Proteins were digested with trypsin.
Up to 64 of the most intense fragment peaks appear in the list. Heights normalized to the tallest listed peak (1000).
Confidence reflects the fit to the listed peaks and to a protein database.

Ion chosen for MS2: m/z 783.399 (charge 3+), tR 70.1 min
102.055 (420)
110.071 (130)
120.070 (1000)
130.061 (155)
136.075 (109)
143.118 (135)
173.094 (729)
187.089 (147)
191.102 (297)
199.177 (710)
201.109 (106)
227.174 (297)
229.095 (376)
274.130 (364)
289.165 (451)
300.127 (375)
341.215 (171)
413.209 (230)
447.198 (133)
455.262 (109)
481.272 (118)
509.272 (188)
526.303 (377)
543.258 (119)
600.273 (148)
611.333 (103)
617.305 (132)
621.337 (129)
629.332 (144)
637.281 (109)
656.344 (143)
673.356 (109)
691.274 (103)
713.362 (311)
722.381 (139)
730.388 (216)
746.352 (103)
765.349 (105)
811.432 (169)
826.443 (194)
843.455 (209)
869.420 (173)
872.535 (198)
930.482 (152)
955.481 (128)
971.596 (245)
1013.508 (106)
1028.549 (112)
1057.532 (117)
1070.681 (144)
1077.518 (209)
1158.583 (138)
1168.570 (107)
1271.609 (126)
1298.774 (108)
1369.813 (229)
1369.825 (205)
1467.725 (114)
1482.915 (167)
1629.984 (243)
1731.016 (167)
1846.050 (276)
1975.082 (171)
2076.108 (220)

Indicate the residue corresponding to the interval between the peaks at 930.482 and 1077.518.
A difference of 147.036 is observed; it matches methionine (M) with oxidation, residue mass 147.035.

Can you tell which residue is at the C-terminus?
Threonine (T)

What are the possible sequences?
- IINNAFGIEEGLM(+15.99)TTVHSITAT - 99%

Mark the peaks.
mz,ion
102.055,y1-H2O
110.071,immonium H
173.094,y2-H2O
191.102,y2
199.177,a2
227.174,b2
300.127,int NNA
341.215,b3
447.198,int NNAF
455.262,b4
509.272,b5-NH3
526.303,b5
629.332,y6
656.344,b6-NH3
673.356,b6
713.362,b7-NH3
730.388,b7
811.432,y8-H2O
826.443,b8-NH3
930.482,y9
955.481,b9-NH3
1077.518,y10
1158.583,b11

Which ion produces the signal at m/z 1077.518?
The peak at m/z 1077.518 is the ion y10, which here means the last 10 residues (MTTVHSITAT), charge 1+.